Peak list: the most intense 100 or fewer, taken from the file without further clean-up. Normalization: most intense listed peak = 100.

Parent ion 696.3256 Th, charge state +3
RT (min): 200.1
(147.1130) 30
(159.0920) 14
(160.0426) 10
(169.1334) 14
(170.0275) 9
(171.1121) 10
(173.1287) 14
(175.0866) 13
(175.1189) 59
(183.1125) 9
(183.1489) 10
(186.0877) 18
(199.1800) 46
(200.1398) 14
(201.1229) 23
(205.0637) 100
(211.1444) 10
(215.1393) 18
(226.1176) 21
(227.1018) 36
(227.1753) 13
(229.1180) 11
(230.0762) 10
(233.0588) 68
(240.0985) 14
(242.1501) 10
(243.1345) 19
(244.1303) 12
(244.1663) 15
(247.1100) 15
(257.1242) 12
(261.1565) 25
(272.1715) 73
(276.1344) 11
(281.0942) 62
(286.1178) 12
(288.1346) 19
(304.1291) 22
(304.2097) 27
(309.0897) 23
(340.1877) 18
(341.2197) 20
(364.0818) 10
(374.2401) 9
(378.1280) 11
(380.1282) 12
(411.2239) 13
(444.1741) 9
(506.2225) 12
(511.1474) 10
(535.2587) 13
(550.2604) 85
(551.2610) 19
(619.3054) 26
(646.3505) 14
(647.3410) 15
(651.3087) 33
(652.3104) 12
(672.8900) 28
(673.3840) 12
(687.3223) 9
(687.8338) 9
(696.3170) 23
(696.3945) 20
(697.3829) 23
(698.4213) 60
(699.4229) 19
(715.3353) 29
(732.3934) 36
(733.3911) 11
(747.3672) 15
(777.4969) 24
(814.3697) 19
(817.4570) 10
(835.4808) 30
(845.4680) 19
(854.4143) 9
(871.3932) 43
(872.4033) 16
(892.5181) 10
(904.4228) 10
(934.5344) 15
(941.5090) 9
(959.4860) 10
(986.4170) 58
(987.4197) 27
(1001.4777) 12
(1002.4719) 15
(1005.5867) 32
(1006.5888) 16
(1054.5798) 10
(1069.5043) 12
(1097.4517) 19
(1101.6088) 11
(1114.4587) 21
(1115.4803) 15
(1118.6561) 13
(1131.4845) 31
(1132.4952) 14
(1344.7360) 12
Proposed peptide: AC[+58.0055]FC[+58.0055]SDPELAVHPQVLNK
Probability: 99%
Chemical formula: C90H139N23O30S2
Calculated monoisotopic mass: 2085.9500 Da
Precursor error: +2.4 ppm
Bonds covered: 9 of 17
Taxon: Callithrix jacchus
Order not fixed by the main ion series: A1-C2, C4-D6, P7-L9, A10-V11, P13-V15
Ions assigned: 147.1130 y1 | 205.0637 a2 | 233.0588 b2 | 244.1303 y2-NH3 | 261.1565 y2 | 340.1877 int PEL | 341.2197 int QVL | 364.0818 int C[+58.0055]SD | 374.2401 y3 | 380.1282 b3 | 411.2239 int PELA | 511.1474 int FC[+58.0055]SD | 672.8900 y12²⁺ | 698.4213 y6 | 699.4229 y6 M+1 | 835.4808 y7 | 1005.5867 y9 | 1006.5888 y9 M+1

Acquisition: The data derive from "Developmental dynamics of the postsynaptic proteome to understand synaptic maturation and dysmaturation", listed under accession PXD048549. Species in the dataset: Callithrix jacchus and Mus musculus. The sample: health: normal; time: adult; extract: postsynaptic density fraction. The digest was prepared with trypsin. Instrument used: Q Exactive HF-X. Fragmentation used: HCD.